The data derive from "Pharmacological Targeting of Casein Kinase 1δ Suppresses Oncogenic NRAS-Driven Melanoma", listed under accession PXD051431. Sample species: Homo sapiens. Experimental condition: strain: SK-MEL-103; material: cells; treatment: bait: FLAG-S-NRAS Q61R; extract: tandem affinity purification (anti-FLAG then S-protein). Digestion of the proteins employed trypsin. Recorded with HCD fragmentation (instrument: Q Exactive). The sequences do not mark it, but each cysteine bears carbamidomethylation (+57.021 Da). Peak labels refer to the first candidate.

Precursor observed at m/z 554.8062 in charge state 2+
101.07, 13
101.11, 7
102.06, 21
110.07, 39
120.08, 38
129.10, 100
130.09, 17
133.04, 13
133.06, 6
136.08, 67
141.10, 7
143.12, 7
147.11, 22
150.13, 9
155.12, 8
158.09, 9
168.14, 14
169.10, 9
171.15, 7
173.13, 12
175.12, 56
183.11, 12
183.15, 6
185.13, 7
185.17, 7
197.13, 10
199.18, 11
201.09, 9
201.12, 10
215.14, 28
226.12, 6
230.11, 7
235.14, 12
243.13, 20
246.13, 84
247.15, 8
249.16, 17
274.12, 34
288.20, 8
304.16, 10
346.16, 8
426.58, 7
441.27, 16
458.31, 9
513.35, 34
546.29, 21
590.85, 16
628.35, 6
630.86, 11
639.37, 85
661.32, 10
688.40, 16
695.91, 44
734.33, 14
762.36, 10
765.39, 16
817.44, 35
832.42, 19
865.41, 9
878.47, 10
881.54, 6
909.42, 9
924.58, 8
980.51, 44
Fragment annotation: 101.11 (a1) | 102.06 (imm. E) | 136.08 (imm. Y) | 158.09 (y1-17) | 175.12 (y1) | 288.20 (y2) | 458.31 (y4) | 546.29 (precursor-17^2) | 688.40 (y6) | 817.44 (y7) | 980.51 (y8)
Rank 1: KYETELGLR (99%)
Mass error: +4.9 ppm | Cleavages seen: 6 of 8 | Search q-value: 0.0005 | Order not fixed by the main ion series: T4-E5, L6-G7